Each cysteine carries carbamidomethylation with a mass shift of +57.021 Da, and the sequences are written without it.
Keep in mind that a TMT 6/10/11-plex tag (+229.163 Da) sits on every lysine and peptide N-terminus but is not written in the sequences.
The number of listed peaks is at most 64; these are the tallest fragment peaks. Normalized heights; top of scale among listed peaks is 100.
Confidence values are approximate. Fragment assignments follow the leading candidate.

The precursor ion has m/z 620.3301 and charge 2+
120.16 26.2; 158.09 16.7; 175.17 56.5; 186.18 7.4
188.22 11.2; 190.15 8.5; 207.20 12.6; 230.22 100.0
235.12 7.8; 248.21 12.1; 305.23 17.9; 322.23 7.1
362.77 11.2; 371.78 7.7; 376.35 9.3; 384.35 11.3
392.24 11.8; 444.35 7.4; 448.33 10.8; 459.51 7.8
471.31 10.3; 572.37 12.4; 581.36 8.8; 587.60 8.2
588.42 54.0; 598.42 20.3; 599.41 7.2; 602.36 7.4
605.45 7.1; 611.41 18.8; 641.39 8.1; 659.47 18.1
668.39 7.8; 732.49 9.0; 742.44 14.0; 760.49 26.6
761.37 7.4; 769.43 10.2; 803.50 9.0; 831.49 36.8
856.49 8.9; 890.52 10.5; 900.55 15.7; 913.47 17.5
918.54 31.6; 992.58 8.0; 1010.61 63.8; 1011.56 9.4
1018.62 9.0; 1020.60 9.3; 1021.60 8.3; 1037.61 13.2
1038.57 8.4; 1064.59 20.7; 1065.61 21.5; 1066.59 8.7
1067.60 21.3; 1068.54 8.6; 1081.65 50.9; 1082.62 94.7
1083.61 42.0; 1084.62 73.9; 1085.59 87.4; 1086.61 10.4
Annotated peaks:
- imm. F, 120.16
- y1, 175.17
- y2-NH3, 305.23
- y2, 322.23
- b2, 384.35
- y3-NH3, 392.24
- b3, 471.31
- b4, 572.37
- y5, 581.36
- precursor-H2O++, 611.41
- b5-H2O, 641.39
- b5, 659.47
- y6, 668.39
- a6, 732.49
- b6-H2O, 742.44
- b6, 760.49
- b6 isotope, 761.37
- y7, 769.43
- a7, 803.50
- b7, 831.49
- y8, 856.49
- a8, 890.52
- b8-H2O, 900.55
- y9, 913.47
- b8, 918.54
- a9, 1037.61
- b9, 1065.61
- b9 isotope, 1066.59
Candidate: PGSTSTASFR
Match confidence: 99%
Other candidates: nothing close
Theoretical neutral mass: 1238.6458 Da; Mass error: -0.1 ppm; Share of listed intensity explained: 35%; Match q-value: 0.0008; Source protein: Vesicle-associated membrane protein-associated protein A (VAPA, Q9P0L0); Organism: Homo sapiens; Neutral mass: 1238.646 Da; Residues the ladder does not order: none

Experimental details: The sample was sourced from Homo sapiens. Proteolysis: trypsin. MS2 spectra: HCD, acquired on Orbitrap Fusion. The fragment scans are low resolution (about ±0.5 m/z).